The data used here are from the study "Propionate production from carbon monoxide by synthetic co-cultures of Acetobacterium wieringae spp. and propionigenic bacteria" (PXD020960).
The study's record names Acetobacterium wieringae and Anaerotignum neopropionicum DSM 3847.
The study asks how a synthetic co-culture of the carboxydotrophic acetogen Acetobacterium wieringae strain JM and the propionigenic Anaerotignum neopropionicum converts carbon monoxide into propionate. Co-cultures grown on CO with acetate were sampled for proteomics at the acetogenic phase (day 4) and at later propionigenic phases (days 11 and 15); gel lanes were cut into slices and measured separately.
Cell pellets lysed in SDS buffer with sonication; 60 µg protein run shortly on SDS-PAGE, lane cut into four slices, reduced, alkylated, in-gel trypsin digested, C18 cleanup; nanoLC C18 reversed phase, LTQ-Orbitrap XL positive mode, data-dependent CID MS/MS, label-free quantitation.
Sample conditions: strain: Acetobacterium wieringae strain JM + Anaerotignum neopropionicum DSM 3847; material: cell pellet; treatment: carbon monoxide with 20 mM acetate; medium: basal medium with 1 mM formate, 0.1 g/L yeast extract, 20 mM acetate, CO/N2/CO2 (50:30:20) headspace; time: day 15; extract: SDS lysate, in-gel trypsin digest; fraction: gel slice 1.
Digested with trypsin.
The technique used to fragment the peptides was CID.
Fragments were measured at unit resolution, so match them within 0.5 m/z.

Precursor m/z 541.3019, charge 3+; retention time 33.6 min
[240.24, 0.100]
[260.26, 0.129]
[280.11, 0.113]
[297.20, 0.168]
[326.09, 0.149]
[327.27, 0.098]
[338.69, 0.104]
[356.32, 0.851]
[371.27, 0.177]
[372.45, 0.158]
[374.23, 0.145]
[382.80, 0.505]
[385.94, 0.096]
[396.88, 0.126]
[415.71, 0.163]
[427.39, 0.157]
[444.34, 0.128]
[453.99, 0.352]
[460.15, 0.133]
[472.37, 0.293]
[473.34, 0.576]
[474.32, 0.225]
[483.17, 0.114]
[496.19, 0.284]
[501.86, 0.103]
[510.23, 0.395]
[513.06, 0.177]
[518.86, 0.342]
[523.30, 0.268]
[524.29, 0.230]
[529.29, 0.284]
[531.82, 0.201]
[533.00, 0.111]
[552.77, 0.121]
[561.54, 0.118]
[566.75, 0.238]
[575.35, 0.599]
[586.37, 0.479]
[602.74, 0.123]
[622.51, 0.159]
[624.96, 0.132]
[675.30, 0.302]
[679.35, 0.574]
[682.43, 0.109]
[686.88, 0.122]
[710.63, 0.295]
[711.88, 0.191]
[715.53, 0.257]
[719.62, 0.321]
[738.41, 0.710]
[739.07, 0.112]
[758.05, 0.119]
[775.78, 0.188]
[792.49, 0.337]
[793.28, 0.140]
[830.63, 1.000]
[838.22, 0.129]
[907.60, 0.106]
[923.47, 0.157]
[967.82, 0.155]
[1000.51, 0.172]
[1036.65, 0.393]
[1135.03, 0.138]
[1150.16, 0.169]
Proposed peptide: AISHNVGIDELVNIK, 99%
Modifications: none; Precursor mass error: +0.2 ppm; Source protein: Aldehyde-alcohol dehydrogenase (adhE, A0A136WFY6); Residues: 444-458; Observed mass: 1620.884 Da; Peptide ends: one end was not made by the enzyme
Annotated peaks:
830.63	y7
356.32	y3-H2O
738.41	b14^2
575.35	b11^2
473.34	y4
679.35	b7
586.37	y5
1036.65	b10
453.99	b9^2
518.86	b10^2
792.49	b8
719.62	y13^2
472.37	y8^2
523.30	b5
715.53	y6
474.32	y4+i
1000.51	y9
415.71	y7^2
622.51	b6
374.23	y3
624.96	b12^2
260.26	y2
396.88	b8^2
907.60	b9